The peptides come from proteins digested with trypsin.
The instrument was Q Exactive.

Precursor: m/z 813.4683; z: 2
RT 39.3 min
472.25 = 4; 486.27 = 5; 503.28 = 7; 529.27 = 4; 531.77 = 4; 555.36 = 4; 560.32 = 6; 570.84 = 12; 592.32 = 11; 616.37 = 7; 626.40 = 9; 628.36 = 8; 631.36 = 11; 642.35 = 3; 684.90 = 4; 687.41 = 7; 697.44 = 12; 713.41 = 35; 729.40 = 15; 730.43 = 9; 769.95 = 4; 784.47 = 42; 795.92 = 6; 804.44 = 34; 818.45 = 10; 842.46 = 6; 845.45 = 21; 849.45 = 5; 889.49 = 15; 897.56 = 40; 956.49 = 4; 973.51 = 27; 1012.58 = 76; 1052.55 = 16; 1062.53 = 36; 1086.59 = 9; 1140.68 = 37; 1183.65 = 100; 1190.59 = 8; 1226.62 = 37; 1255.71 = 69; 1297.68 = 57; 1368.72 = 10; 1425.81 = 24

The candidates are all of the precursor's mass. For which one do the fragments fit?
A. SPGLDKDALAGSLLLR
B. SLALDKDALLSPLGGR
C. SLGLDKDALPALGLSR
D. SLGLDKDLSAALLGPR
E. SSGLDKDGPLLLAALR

D, namely SLGLDKDLSAALLGPR. Looking at matched b and y ions, we get 1 for A, 4 for B, 11 for C, 15 for D and 1 for E.

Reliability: 99%
Ion assignments: y5 at 555.36; y6 at 626.40; y7 at 697.44; y8 at 784.47; y9 at 897.56; y10 at 1012.58; y11 at 1140.68; y11²⁺ at 570.84; y12 at 1255.71; y12²⁺ at 628.36; y13²⁺ at 684.90; y14 at 1425.81; y14²⁺ at 713.41; y15²⁺ at 769.95; b8 at 842.46